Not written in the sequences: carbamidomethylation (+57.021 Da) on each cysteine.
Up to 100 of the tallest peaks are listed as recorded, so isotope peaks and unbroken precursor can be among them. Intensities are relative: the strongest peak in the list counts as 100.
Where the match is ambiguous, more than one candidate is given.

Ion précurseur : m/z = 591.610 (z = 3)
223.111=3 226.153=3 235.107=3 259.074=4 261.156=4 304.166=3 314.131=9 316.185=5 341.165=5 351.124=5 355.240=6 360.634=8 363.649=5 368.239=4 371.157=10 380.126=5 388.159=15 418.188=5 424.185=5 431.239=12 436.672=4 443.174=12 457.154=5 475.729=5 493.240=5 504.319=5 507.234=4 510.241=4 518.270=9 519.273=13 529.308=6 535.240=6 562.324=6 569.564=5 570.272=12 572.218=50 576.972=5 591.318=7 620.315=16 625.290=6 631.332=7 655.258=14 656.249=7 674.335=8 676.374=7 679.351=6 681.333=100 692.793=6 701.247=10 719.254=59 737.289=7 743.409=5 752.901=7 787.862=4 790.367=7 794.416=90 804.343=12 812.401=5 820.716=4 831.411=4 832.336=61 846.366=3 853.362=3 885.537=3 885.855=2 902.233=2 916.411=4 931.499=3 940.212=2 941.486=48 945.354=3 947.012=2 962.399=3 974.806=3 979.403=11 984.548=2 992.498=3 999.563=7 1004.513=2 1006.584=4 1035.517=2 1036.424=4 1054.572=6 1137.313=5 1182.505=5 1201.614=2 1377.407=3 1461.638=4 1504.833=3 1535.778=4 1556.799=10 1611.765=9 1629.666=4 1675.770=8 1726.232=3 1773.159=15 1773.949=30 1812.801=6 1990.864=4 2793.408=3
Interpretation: PTDEEM[+15.9949]LFIYSHFK 99%
Formula: C82H117N17O25S
Monoisotopic mass: 1771.8127 Da
Matched intensity: 57%
Cleavages seen: 11 of 13
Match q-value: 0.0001
Species: Mus musculus
Observed mass: 1771.808 Da
Annotated peaks: 431.239 is y3, 518.270 is y4, 681.333 is y5, 794.416 is y6, 941.486 is y7, 1054.572 is y8, 1201.614 is y9, 787.862 is y12^2, 1675.770 is y13, 314.131 is b3, 443.174 is b4, 572.218 is b5, 719.254 is b6, 832.336 is b7, 979.403 is b8, 519.273 is y8-NH3^2, 1611.765 is y13-CH4SO, 655.258 is b6-CH4SO, 701.247 is b6-H2O, 1461.638 is b12-H2O, 804.343 is a7, 388.159 is internal-YSH

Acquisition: Origin (species): Mus musculus. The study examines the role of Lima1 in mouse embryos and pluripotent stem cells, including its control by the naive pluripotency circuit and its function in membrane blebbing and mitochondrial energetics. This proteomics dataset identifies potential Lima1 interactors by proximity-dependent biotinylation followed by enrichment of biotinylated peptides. Enzyme: trypsin. Analysis was carried out on timsTOF Pro. Note that fragments of known charge are reported as if singly charged.